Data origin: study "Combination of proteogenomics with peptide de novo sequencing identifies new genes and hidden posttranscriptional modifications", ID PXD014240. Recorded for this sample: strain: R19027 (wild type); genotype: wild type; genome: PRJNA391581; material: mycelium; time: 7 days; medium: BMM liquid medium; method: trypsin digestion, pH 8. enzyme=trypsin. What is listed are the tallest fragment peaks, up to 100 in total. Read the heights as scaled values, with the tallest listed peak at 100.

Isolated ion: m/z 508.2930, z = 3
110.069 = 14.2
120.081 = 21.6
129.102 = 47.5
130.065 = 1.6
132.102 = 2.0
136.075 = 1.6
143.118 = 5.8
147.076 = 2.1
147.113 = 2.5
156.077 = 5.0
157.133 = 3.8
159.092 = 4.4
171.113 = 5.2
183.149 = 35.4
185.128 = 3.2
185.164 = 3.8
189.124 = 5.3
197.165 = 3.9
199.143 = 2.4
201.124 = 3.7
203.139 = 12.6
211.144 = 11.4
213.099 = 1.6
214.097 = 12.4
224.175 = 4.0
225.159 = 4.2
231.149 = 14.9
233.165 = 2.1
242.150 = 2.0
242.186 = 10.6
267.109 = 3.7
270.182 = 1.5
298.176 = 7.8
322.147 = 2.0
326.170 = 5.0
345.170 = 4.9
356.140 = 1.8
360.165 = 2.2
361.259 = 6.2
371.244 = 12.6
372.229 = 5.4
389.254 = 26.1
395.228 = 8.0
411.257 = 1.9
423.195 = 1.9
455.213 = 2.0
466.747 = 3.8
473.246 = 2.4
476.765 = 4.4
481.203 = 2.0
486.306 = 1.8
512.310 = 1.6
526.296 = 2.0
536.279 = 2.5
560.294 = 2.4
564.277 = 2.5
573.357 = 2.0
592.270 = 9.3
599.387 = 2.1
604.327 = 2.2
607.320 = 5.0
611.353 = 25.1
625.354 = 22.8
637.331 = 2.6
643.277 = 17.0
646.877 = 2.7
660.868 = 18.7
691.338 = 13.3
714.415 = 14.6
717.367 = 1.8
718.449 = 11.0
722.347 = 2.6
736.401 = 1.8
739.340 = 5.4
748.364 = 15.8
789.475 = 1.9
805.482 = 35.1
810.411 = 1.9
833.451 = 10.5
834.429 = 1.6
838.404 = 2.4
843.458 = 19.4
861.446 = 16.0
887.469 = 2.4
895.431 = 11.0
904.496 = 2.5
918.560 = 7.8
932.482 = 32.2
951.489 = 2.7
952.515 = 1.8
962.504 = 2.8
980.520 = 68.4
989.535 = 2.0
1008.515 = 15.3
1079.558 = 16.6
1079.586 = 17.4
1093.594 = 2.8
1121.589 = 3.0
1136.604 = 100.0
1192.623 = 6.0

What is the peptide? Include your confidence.
KLFPIDEHVGIAIA, very high, 99%

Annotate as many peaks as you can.
203.139	y_2
242.186	b_2
389.254	b_3
486.306	b_4
599.387	b_5
714.415	b_6
843.458	b_7
980.520	b_8
1079.586	b_9
1136.604	b_10
625.354	b_11^2
660.868	b_12^2
185.128	y_2-H2O
224.175	b_2-H2O
225.159	b_2-NH3
371.244	b_3-H2O
372.229	b_3-NH3
962.504	b_8-H2O
560.294	b_10-NH3^2
361.259	a_3
143.118	int(GI-CO)
171.113	int(GI)
183.149	int(PI-CO)
211.144	int(PI)
242.150	int(GIA)
267.109	int(EH)
270.182	int(VGI)
326.170	int(PID)
423.195	int(EHVG)
455.213	int(PIDE)
481.203	int(DEHV)
592.270	int(PIDEH)
691.338	int(PIDEHV)
110.069	imm(H)
120.081	imm(F)

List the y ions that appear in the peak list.
y2.

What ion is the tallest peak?
m/z 1136.604, ion b_10, the first 10 residues (KLFPIDEHVG), charge 1+.

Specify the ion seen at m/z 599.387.
m/z 599.387 is identified as b_5, representing the first 5 residues (KLFPI), charge 1+.

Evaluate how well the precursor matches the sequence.
Since the calculated m/z is 508.2924, the error works out to +1.1 ppm.